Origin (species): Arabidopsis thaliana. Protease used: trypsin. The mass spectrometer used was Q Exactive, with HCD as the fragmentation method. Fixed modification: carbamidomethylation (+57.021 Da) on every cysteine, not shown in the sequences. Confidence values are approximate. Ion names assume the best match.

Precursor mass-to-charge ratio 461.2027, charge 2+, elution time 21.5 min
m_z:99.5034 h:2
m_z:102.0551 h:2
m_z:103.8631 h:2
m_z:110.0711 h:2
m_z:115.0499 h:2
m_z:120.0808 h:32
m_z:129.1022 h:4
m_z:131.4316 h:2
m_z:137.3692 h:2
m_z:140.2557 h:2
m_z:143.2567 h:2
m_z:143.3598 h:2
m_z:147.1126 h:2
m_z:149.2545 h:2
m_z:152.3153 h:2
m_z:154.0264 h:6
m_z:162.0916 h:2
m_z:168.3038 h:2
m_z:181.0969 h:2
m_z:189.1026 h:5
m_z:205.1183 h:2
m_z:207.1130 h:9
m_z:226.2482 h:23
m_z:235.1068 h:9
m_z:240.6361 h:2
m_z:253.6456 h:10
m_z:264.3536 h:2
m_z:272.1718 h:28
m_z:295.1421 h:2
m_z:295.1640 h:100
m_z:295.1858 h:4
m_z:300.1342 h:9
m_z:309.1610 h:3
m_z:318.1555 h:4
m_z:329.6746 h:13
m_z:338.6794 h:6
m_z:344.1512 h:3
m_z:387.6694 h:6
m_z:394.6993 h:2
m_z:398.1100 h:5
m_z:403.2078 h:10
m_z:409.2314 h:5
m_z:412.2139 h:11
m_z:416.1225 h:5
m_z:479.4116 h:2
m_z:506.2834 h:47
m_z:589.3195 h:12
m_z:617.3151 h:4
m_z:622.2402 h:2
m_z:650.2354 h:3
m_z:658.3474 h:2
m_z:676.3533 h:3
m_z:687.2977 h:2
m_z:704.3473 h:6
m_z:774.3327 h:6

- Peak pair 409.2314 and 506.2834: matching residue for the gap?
  A residue mass of 97.0528, that of proline (P), matches the observed gap of 97.0520.

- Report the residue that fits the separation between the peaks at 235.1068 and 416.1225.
  Peak-to-peak difference 181.0157; matches threonine (T) with phosphorylation, residue mass 181.0140.

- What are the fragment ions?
  110.0711 -> H immonium; 120.0808 -> F immonium; 207.1130 -> a2; 235.1068 -> b2; 253.6456 -> y4++; 272.1718 -> y2; 295.1640 -> y5-H3PO4++; 338.6794 -> y6-H3PO4++; 344.1512 -> y5++; 387.6694 -> y6++; 398.1100 -> b3-H2O; 409.2314 -> y3; 412.2139 -> p-H3PO4++; 416.1225 -> b3; 506.2834 -> y4; 589.3195 -> y5-H3PO4; 622.2402 -> a5; 650.2354 -> b5; 676.3533 -> y6-H3PO4; 687.2977 -> y5; 774.3327 -> y6

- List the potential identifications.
  FST(+79.97)PHPR
Match confidence: 0.99
Also possible: none

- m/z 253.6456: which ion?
  m/z: 253.6456 | Ion: y4++ | Description: the last 4 residues (PHPR), charge 2+

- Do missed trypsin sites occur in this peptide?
  There are none.

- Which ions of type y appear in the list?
  y2, y3, y4, y5 and y6.